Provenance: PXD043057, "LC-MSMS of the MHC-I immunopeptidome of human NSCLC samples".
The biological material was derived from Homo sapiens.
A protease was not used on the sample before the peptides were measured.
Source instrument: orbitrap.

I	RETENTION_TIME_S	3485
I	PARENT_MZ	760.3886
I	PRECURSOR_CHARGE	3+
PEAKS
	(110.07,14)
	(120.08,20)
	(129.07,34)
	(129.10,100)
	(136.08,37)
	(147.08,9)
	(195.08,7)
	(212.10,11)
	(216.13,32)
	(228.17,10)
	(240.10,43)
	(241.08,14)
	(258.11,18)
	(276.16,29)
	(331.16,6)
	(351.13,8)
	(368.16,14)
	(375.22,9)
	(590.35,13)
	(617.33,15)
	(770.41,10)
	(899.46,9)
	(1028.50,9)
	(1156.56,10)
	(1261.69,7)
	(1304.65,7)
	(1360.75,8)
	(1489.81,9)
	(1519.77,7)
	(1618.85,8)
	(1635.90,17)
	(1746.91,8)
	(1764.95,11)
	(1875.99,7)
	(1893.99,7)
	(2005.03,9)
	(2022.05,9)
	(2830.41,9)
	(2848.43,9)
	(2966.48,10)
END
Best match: EQQEEGINRLTDYISKVKE
Posterior probability: 90%
Modified residues: none
Formula: C97H159N27O36
Calculated monoisotopic mass: 2278.1441 Da
Error: -0.1 ppm
Share of listed intensity explained: 38%
From protein: PRA1 family protein 3 (ARL6IP5, O75915)
Observed mass: 2278.144 Da
Residues whose order the peaks leave open: E1-Q2, G6-I14, S15-K16, K18-E19
Matched peaks: y2 276.16, y3 375.22, y5 590.35, y14 1635.90, y15 1764.95, y16 1893.99, y17 2022.05, b2 258.11, y16-H2O 1875.99, y17-NH3 2005.03, b2-H2O 240.10, b2-NH3 241.08, b3-H2O 368.16, immonium Y 136.08